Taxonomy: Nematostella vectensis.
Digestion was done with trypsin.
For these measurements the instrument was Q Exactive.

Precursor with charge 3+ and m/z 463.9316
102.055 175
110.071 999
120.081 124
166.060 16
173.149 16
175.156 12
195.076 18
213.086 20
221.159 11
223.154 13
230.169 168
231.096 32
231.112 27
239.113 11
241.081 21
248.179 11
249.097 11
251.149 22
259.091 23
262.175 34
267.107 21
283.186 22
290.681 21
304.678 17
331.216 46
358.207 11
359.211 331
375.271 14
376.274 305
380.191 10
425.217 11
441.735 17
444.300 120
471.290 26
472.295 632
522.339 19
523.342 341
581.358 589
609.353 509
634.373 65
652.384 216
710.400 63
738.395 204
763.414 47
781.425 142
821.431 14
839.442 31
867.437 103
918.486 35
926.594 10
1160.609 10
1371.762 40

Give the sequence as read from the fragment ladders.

Precursor m/z = 463.9316, charge = 3+, neutral mass = 1388.773 Da.

y ladder, read from the C-terminal end, beginning with water plus a proton (19.018):
y1 376.274: +357.256 = K(+229.16)
y2 523.342: +147.068 = F
y3 652.384: +129.042 = E
y4 781.425: +129.041 = E
y5 918.486: +137.061 = H
Mass difference, last y ion to MH+: 471.29 = possibly E + L/I, after taking off the terminal +229.16 (order not shown)

The b series is read from the N-terminus and starts from a proton (1.007):
b1 359.211: +358.204 = E with the terminal +229.16
b2 472.295: +113.084 = L/I
b3 609.353: +137.058 = H
b4 738.395: +129.042 = E
b5 867.437: +129.042 = E
From the last b ion up to MH+ less water: 504.33 = possibly F + K(+229.16) (order not shown)

Matched to [TMT6plex]-ELHEEFK[TMT6plex], 1388.771 Da calc. The mass differences alone cannot distinguish L from I.

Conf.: 99%
Explained peaks: 102.055 -> immonium E; 110.071 -> immonium H; 120.081 -> immonium F; 223.154 -> internal-LH-CO; 230.169 -> tag ion; 231.096 -> internal-EE-CO; 239.113 -> internal-HE-CO; 241.081 -> internal-EE-H2O; 249.097 -> internal-HE-H2O; 251.149 -> internal-LH; 259.091 -> internal-EE; 262.175 -> y2 2+; 267.107 -> internal-HE; 331.216 -> a1; 359.211 -> b1; 376.274 -> y1; 380.191 -> internal-LHE; 425.217 -> b5-H2O 2+; 444.300 -> a2; 472.295 -> b2; 523.342 -> y2; 581.358 -> a3; 609.353 -> b3; 634.373 -> y3-H2O; 652.384 -> y3; 710.400 -> a4; 738.395 -> b4; 763.414 -> y4-H2O; 781.425 -> y4; 839.442 -> a5; 867.437 -> b5; 918.486 -> y5